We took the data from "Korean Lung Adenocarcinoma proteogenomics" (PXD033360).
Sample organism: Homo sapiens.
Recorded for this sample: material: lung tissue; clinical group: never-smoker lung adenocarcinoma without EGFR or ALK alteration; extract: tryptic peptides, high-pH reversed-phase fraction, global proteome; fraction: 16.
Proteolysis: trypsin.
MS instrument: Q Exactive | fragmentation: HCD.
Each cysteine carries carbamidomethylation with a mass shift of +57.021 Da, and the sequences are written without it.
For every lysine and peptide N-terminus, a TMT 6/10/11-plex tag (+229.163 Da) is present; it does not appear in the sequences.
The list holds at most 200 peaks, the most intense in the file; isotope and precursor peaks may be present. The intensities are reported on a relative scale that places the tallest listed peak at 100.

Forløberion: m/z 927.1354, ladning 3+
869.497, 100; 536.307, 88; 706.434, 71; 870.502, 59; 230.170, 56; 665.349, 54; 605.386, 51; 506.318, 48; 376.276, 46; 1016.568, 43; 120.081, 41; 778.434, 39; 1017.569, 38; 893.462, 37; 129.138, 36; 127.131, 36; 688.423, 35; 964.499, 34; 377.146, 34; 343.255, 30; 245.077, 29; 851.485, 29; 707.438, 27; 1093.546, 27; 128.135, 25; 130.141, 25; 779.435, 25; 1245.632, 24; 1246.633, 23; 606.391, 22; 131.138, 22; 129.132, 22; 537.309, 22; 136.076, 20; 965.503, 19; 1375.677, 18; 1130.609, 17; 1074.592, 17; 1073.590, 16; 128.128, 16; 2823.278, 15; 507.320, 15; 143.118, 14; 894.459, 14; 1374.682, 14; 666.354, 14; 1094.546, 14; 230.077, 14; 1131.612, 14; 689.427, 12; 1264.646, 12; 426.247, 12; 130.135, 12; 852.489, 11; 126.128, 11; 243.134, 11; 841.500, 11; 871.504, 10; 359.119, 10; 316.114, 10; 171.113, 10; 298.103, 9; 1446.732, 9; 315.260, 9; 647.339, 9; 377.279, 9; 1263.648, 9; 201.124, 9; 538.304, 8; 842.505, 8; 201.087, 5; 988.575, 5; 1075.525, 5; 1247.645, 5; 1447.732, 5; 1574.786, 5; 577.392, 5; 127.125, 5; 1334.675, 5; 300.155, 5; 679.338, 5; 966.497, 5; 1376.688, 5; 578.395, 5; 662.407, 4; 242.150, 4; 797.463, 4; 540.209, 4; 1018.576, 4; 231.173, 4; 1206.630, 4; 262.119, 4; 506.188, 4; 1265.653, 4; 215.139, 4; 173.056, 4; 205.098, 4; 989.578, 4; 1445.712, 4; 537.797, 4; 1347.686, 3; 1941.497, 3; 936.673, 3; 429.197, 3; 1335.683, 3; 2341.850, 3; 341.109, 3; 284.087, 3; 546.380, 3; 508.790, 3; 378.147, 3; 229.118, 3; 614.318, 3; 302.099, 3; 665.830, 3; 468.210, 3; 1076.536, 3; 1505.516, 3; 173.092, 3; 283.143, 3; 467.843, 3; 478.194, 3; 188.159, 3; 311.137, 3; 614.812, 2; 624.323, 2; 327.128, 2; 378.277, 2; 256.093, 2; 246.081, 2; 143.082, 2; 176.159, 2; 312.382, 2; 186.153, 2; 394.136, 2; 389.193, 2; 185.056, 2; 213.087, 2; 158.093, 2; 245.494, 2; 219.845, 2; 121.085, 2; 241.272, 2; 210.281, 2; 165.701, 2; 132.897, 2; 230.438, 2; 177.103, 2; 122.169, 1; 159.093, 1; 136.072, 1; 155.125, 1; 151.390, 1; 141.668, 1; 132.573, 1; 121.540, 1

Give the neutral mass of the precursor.
Neutral mass: 2778.384 Da; formula: (m/z − 1.00728) × 3.

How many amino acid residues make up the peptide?
A total of 21 residues.

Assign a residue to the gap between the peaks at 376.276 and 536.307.
Spacing 160.031 -> cysteine (C) with carbamidomethylation, residue mass 160.031.

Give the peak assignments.
* 869.497 = b5
* 536.307 = y2
* 706.434 = b4
* 870.502 = b5 iso1
* 230.170 = tag ion
* 665.349 = y3
* 605.386 = b3
* 506.318 = b2
* 376.276 = y1
* 1016.568 = b6
* 120.081 = imm. F
* 778.434 = y4
* 1017.569 = b6 iso1
* 893.462 = y5
* 129.138 = tag reporter
* 127.131 = tag reporter
* 688.423 = b4-H2O
* 964.499 = y6
* 377.146 = internal-FGGD
* 343.255 = b1
* 245.077 = internal-DE
* 851.485 = b5-H2O
* 707.438 = b4 iso1
* 1093.546 = y7
* 128.135 = tag reporter
* 130.141 = tag reporter
* 779.435 = y4 iso1
* 1245.632 = b9
* 1246.633 = b9 iso1
* 606.391 = b3 iso1
* 131.138 = tag reporter
* 129.132 = tag reporter
* 537.309 = y2 iso1
* 136.076 = imm. Y
* 965.503 = y6 iso1
* 1375.677 = b10 iso1
* 1130.609 = b8
* 1074.592 = b7 iso1
* 1073.590 = b7
* 128.128 = tag reporter
* 507.320 = b2 iso1
* 143.118 = internal-GL-CO
* 894.459 = y5 iso1
* 1374.682 = b10
* 666.354 = y3 iso1
* 1094.546 = y7 iso1
* 230.077 = internal-GGD
* 1131.612 = b8 iso1
* 689.427 = b4-H2O iso1
* 1264.646 = y9 iso1
* 130.135 = tag reporter
* 852.489 = b5-H2O iso1
* 126.128 = tag reporter
* 243.134 = internal-LE
* 841.500 = a5
* 871.504 = b5 iso2
* 359.119 = internal-GGDE
* 316.114 = internal-DEA
* 171.113 = internal-GL
* 298.103 = internal-DEA-H2O
* 315.260 = a1
* 647.339 = y3-H2O
* 377.279 = y1 iso1
* 1263.648 = y9
* 201.124 = internal-VT
* 842.505 = a5 iso1
* 201.087 = internal-EA
* 988.575 = a6
* 1075.525 = y7-H2O
* 1247.645 = b9 iso2
* 577.392 = a3
* 127.125 = tag reporter
* 1334.675 = y10
* 300.155 = internal-GLE
* 1376.688 = b10 iso2
* 242.150 = internal-AGL
* 1018.576 = b6 iso2
* 231.173 = tag ion iso1
* 1206.630 = y8
* 262.119 = internal-FGG
* 1265.653 = y9 iso2
* 215.139 = internal-LE-CO
* 173.056 = internal-GD
* 205.098 = internal-FG
* 989.578 = a6 iso1
* 1445.712 = b11
* 429.197 = internal-LEAD
* 1335.683 = y10 iso1
* 284.087 = internal-GDE-H2O
* 378.147 = internal-FGGD iso1
* 229.118 = internal-DL
* 302.099 = internal-GDE
* 1076.536 = y7-H2O iso1
* 173.092 = internal-EA-CO
* 283.143 = internal-YF-CO
* 311.137 = internal-YF
* 246.081 = internal-DE iso1
* 143.082 = internal-AA
* 121.085 = imm. F iso1
* 177.103 = internal-FG-CO

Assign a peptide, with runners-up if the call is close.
{"LYVTYFGGDEAAGLEADLECK": 0.99}

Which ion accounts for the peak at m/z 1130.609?
The ion b8 gives the peak at m/z 1130.609; it corresponds to the first 8 residues (LYVTYFGG), charge 1+.

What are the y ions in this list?
y1, y2, y3, y4, y5, y6, y7, y8, y9 and y10.

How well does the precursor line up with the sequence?
+0.6 ppm, based on a calculated m/z of 927.1349.

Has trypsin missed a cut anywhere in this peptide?
Zero.